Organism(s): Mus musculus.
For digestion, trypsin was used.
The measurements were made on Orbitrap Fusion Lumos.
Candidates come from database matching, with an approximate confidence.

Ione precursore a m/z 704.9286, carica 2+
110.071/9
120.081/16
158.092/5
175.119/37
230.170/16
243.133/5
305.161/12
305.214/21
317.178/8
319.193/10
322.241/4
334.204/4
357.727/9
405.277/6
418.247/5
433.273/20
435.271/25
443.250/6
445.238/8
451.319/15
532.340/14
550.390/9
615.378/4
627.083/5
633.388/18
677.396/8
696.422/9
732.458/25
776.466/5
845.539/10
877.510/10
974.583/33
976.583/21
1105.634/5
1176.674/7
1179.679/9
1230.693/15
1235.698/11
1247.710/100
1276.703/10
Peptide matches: {"[+304.2071]-QVTVLELFR": 0.99}
PTMs: a TMTpro tag on the N-terminus
Chemical formula: C59[13C]7H110N14[15N]2O17
Theoretical neutral mass: 1407.8410 Da
Error: +1.1 ppm
Explained intensity: 54%
Cleavages seen: 7 of 8
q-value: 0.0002
Protein: Solute carrier family 2, facilitated glucose transporter member 3 (Slc2a3, P32037)
Protein's organism: Mus musculus
Precursor neutral mass: 1407.843 Da
Residues whose order the peaks leave open: L7-F8
Labelled peaks: 120.081 = imm(F); 158.092 = y1-NH3; 175.119 = y1; 243.133 = internal LE; 305.161 = y2-NH3; 305.214 = tag ion; 405.277 = a1; 418.247 = y3-NH3; 433.273 = b1; 435.271 = y3; 443.250 = internal TVLE; 532.340 = b2; 615.378 = b3-H2O; 633.388 = b3; 677.396 = y5; 732.458 = b4; 776.466 = y6; 845.539 = b5; 877.510 = y7; 974.583 = b6; 976.583 = y8